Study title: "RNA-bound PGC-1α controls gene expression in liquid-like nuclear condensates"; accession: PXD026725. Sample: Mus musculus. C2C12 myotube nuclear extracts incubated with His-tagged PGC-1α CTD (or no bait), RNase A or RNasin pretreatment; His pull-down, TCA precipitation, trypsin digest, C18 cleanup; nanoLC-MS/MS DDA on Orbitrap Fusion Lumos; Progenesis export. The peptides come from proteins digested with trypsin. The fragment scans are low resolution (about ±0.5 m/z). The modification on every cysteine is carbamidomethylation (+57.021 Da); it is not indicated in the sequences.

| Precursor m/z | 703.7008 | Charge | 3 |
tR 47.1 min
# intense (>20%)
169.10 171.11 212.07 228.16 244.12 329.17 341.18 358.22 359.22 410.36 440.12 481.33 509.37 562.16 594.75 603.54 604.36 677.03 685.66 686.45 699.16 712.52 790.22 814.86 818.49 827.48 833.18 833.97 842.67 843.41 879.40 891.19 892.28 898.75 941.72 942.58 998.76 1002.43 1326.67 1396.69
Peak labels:
171.11,b2
228.16,b3
244.12,y2-NH3
329.17,b4
341.18,y3-NH3
358.22,y3
359.22,y3 13C
562.16,y16+++
594.75,y17+++
827.48,a9
842.67,y16++
891.19,y17++
941.72,y18++
998.76,y20++
Proposed peptide: IGGTPPAFNRPAPGAEFAPNK, 0.90
Modified residues: none
Theoretical neutral mass: 2108.0803 Da
Mass error: +0.1 ppm
Explained intensity: 42%
Protein's organism: Mus musculus
Precursor neutral mass: 2108.081 Da
Peptide ends: one end was not made by the enzyme